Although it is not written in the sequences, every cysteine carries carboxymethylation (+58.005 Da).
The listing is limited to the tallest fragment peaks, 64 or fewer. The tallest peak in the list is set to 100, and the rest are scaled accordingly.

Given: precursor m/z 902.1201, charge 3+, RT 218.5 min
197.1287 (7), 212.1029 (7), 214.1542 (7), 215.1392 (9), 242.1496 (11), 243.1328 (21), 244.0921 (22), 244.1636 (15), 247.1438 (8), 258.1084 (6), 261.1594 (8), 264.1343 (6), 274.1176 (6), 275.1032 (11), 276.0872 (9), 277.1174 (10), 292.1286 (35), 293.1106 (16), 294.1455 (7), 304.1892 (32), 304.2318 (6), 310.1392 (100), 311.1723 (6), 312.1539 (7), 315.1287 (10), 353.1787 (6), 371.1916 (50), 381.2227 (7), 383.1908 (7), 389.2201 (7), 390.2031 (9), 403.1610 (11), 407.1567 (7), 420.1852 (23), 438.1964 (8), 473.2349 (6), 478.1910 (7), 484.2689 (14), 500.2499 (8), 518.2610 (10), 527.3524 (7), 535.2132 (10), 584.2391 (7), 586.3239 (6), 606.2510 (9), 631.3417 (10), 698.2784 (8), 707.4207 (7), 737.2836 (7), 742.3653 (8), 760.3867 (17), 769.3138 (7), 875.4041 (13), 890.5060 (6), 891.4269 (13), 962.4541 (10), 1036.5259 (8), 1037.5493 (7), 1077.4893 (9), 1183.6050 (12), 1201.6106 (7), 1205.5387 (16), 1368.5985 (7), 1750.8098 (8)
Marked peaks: 212.1029 [b2-H2O]; 244.1636 [y2]; 311.1723 [b3-H2O]; 312.1539 [b3-NH3]; 381.2227 [y3]; 383.1908 [b4-NH3]; 707.4207 [y7]; 742.3653 [b7]; 1183.6050 [y11]; 1750.8098 [y16]
Peptide call: QTVADQVLVGSYCVFSNQGGLVHPK, 90%
Modified residues: only the fixed ones; Chemical formula: C119H186N32O38S; Theoretical neutral mass: 2703.3327 Da; Bond coverage: 6 of 24; Observed mass: 2703.338 Da; Residues the ladder does not order: Q1-V7, L8-V9, G10-V14, F15-Q18, G19-V22, P24-K25

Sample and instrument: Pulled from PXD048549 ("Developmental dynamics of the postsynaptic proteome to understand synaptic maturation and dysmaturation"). The study covers Callithrix jacchus and Mus musculus. Conditions of this sample: health: normal; time: adult; extract: postsynaptic density fraction. Digestion of the proteins employed trypsin. Fragmentation by HCD; spectra measured on Q Exactive HF-X.